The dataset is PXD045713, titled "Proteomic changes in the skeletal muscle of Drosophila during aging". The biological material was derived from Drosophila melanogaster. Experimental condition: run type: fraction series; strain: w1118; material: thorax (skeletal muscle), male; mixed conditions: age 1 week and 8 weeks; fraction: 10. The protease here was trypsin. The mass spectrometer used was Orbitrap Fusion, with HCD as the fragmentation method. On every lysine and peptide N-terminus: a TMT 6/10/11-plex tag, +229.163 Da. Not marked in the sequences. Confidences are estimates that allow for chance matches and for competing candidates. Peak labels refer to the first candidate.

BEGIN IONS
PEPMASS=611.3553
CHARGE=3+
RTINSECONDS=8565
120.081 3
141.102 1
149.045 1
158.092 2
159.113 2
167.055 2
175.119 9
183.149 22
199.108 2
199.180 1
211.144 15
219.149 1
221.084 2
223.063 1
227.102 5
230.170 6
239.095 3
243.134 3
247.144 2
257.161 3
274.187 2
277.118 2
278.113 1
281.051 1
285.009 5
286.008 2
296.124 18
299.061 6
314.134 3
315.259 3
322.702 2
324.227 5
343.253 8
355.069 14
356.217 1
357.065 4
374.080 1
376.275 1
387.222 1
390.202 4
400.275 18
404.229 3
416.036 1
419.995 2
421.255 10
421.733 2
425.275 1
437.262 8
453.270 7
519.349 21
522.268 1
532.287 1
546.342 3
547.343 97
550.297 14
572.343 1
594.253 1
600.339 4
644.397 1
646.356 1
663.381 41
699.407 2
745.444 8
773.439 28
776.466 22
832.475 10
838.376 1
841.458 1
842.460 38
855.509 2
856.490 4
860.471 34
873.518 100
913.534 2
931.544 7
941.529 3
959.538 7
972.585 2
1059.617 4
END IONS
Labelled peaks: y_1 +R 175.119 | y_2 +V 274.187 | y_3 +F 421.255 | y_4 +E 550.297 | y_5 +L 663.381 | y_6 +L 776.466 | y_7 +P 873.518 | y_7²⁺ 437.262 | y_8 +V 972.585 | y_9 +S 1059.617 | b_1 +L 343.253 | b_2 +G 400.275 | b_3 +F 547.343 | b_4 +P 644.397 | b_5 +E 773.439 | b_6 +S 860.471 | b_7 +V 959.538 | y_1-NH3 158.092 | y_2-NH3 257.161 | y_3-NH3 404.229 | y_4-H2O 532.287 | y_5-NH3 646.356 | y_7-H2O 855.509 | y_7-NH3 856.490 | b_6-H2O 842.460 | b_7-H2O 941.529 | a_1 315.259 | a_3 519.349 | a_5 745.444 | a_6 832.475 | a_7 931.544 | internal PL-CO 183.149 | internal PE-CO 199.108 | internal PL 211.144 | internal FV-CO 219.149 | internal PE 227.102 | internal LE 243.134 | internal FV 247.144 | internal EF 277.118 | internal PES-H2O 296.124 | internal PES 314.134 | internal PLL 324.227 | internal LLE 356.217 | internal LEF 390.202 | internal PLLE 453.270 | internal PLLEF 600.339 | internal PLLEFV 699.407 | Imm-F 120.081 | tag ion 230.170
Candidates, best first:
* LGFPESVPLLEFVR	0.99
Modifications: only the fixed ones | Formula: C85[13C]4H139N18[15N]O22 | Monoisotopic mass: 1831.0447 Da | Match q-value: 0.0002 | Neutral mass: 1831.044 Da